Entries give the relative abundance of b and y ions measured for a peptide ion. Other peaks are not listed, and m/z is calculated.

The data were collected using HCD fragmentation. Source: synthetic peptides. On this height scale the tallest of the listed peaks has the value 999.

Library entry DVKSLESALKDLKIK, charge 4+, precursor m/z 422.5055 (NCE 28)
147.113: I = 97 <y1>
194.650: I = 6 <y3²⁺>
215.103: I = 100 <b2>
251.192: I = 999 <y4²⁺>
260.197: I = 122 <y2>
272.160: I = 12 <b5²⁺>
286.532: I = 5 <y7³⁺>
308.705: I = 7 <y5²⁺>
310.211: I = 22 <y8³⁺>
336.682: I = 50 <b6²⁺>
339.222: I = 151 <y9³⁺>
343.198: I = 36 <b3>
372.753: I = 68 <y6²⁺>
380.198: I = 11 <b7²⁺>
382.236: I = 11 <y10³⁺>
388.292: I = 118 <y3>
419.931: I = 9 <y11³⁺>
429.295: I = 189 <y7²⁺>
430.230: I = 88 <b4>
448.941: I = 27 <y12³⁺>
464.813: I = 187 <y8²⁺>
491.640: I = 383 <y13³⁺>
501.376: I = 41 <y4>
508.329: I = 813 <y9²⁺>
524.663: I = 47 <y14³⁺>
536.306: I = 74 <b10²⁺>
543.314: I = 157 <b5>
572.850: I = 202 <y10²⁺>
593.819: I = 394 <b11²⁺>
616.403: I = 90 <y5>
629.392: I = 20 <y11²⁺>
672.356: I = 59 <b6>
672.909: I = 81 <y12²⁺>
736.956: I = 6 <y13²⁺>
744.498: I = 57 <y6>
759.388: I = 13 <b7>
830.425: I = 13 <b8>
857.582: I = 17 <y7>
943.509: I = 13 <b9>

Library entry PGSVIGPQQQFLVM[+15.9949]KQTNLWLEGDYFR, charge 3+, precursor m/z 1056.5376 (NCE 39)
155.081: I = 524 <b2>
175.119: I = 316 <y1>
242.114: I = 999 <b3>
322.187: I = 94 <y2>
341.182: I = 644 <b4>
450.217: I = 35 <y7²⁺>
454.266: I = 123 <b5>
485.251: I = 804 <y3>
600.278: I = 41 <y4>
657.299: I = 471 <y5>
786.342: I = 223 <y6>
899.426: I = 366 <y7>
992.516: I = 49 <b10>
1085.505: I = 429 <y8>
1198.589: I = 155 <y9>
1312.632: I = 196 <y10>
1351.737: I = 49 <b13>
1413.680: I = 285 <y11>
1541.738: I = 165 <y12>
1669.833: I = 113 <y13>

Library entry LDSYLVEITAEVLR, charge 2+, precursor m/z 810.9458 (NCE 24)
175.119: I = 273 <y1>
229.118: I = 157 <b2>
288.203: I = 149 <y2>
316.150: I = 158 <b3>
479.214: I = 272 <b4>
516.314: I = 187 <y4>
587.351: I = 183 <y5>
592.298: I = 193 <b5>
688.399: I = 394 <y6>
801.483: I = 847 <y7>
930.525: I = 999 <y8>
1029.594: I = 728 <y9>
1142.678: I = 394 <y10>

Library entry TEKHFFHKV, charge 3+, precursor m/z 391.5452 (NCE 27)
118.086: I = 337 <y1>
231.098: I = 305 <b2>
246.181: I = 728 <y2>
248.629: I = 271 <b4²⁺>
322.164: I = 130 <b5²⁺>
339.192: I = 365 <y5²⁺>
359.193: I = 226 <b3>
383.240: I = 497 <y3>
407.722: I = 440 <y6²⁺>
464.227: I = 515 <b7²⁺>
471.769: I = 999 <y7²⁺>
496.251: I = 276 <b4>
528.275: I = 999 <b8²⁺>
530.309: I = 415 <y4>
536.290: I = 737 <y8²⁺>
643.320: I = 150 <b5>
677.377: I = 441 <y5>
790.388: I = 115 <b6>
814.436: I = 401 <y6>
927.447: I = 124 <b7>

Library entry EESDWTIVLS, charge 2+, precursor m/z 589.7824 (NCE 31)
106.050: I = 56 <y1>
219.134: I = 714 <y2>
259.092: I = 999 <b2>
318.202: I = 344 <y3>
431.286: I = 153 <y4>
461.151: I = 271 <b4>
532.334: I = 478 <y5>
647.231: I = 167 <b5>
748.278: I = 602 <b6>
861.362: I = 307 <b7>

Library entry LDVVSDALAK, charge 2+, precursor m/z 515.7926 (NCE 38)
147.113: I = 316 <y1>
218.150: I = 399 <y2>
229.118: I = 999 <b2>
328.187: I = 260 <b3>
331.234: I = 232 <y3>
402.271: I = 386 <y4>
517.298: I = 114 <y5>
604.330: I = 876 <y6>
700.351: I = 42 <b7>
703.398: I = 619 <y7>
802.467: I = 370 <y8>
917.494: I = 251 <y9>

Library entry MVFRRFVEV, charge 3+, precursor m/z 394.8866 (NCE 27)
118.086: I = 202 <y1>
231.116: I = 35 <b2>
345.697: I = 53 <b5²⁺>
346.197: I = 51 <y3>
403.238: I = 31 <y6²⁺>
419.231: I = 60 <b6²⁺>
468.765: I = 205 <b7²⁺>
476.772: I = 585 <y7²⁺>
526.306: I = 999 <y8²⁺>
533.287: I = 725 <b8²⁺>
534.286: I = 157 <b4>

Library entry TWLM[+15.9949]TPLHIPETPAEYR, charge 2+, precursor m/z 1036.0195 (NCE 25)
175.119: I = 45 <y1>
288.134: I = 44 <b2>
338.182: I = 73 <y2>
635.315: I = 117 <y5>
711.872: I = 43 <y12²⁺>
736.362: I = 95 <y6>
762.396: I = 57 <y13²⁺>
835.914: I = 49 <y14²⁺>
892.456: I = 113 <y15²⁺>
962.458: I = 999 <y8>
996.497: I = 139 <b8>
1075.542: I = 166 <y9>
1109.581: I = 601 <b9>
1212.601: I = 100 <y10>
1335.677: I = 53 <b11>
1422.738: I = 261 <y12>
1436.724: I = 61 <b12>

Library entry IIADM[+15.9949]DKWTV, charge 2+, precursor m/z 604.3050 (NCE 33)
118.086: I = 241 <y1>
219.134: I = 383 <y2>
227.175: I = 999 <b2>
298.213: I = 93 <b3>
533.308: I = 174 <y4>
648.335: I = 154 <y5>
675.302: I = 65 <b6>
795.371: I = 174 <y6>
803.397: I = 82 <b7>
910.398: I = 225 <y7>
981.435: I = 961 <y8>
989.476: I = 141 <b8>
1090.524: I = 88 <b9>
1094.519: I = 143 <y9>

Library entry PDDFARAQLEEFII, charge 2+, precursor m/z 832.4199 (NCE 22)
132.102: I = 18 <y1>
213.087: I = 10 <b2>
245.186: I = 67 <y2>
328.114: I = 17 <b3>
392.254: I = 19 <y3>
521.297: I = 13 <y4>
572.275: I = 49 <b10²⁺>
636.796: I = 395 <b11²⁺>
702.321: I = 27 <b6>
710.331: I = 999 <b12²⁺>
766.873: I = 458 <b13²⁺>
773.358: I = 13 <b7>
901.416: I = 39 <b8>
1014.500: I = 45 <b9>
1143.543: I = 59 <b10>
1272.585: I = 101 <b11>
1419.654: I = 116 <b12>
1451.753: I = 9 <y12>
1532.738: I = 10 <b13>

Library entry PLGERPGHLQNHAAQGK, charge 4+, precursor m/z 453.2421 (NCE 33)
147.113: I = 344 <y1>
204.134: I = 336 <y2>
211.144: I = 115 <b2>
306.167: I = 110 <y6²⁺>
332.193: I = 108 <y3>
403.230: I = 217 <y4>
422.725: I = 144 <b8²⁺>
474.267: I = 323 <y5>
483.759: I = 127 <y9²⁺>
533.941: I = 999 <y15³⁺>
571.636: I = 916 <y16³⁺>
629.326: I = 128 <y12²⁺>
725.369: I = 174 <y7>